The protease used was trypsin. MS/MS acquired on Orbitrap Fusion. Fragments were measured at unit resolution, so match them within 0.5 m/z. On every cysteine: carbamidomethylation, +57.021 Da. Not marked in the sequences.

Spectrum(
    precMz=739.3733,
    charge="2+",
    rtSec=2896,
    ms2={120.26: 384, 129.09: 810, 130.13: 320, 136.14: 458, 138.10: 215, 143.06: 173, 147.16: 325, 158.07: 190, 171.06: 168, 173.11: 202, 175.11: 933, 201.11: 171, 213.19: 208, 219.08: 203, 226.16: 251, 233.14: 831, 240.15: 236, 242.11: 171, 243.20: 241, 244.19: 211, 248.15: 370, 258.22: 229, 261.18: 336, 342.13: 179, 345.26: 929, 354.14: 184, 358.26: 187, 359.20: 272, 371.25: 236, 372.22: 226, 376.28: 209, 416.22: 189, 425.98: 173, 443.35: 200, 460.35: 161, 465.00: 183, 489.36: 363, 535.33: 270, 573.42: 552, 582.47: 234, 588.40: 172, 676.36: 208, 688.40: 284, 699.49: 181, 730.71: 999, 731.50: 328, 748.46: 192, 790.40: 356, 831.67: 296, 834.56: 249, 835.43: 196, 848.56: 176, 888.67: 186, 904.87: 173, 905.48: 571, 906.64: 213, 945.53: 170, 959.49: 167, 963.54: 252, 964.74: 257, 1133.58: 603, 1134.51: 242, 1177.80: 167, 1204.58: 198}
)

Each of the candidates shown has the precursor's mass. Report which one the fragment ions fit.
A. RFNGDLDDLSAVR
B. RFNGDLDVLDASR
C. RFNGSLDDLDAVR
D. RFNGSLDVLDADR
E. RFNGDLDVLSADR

Answer: C (RFNGSLDDLDAVR). Matched b and y ions stand at 5 for A, 3 for B, 9 for C, 3 for D and 2 for E.

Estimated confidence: 99%
Annotated peaks:
F immonium: 120.26
a1: 129.09
y1: 175.11
y3: 345.26
y4-NH3: 443.35
y4: 460.35
y5: 573.42
y6: 688.40
prec-H2O^2: 730.71
b7: 790.40
b8: 905.48
b8 iso1: 906.64
b10: 1133.58
b10 iso1: 1134.51
b11: 1204.58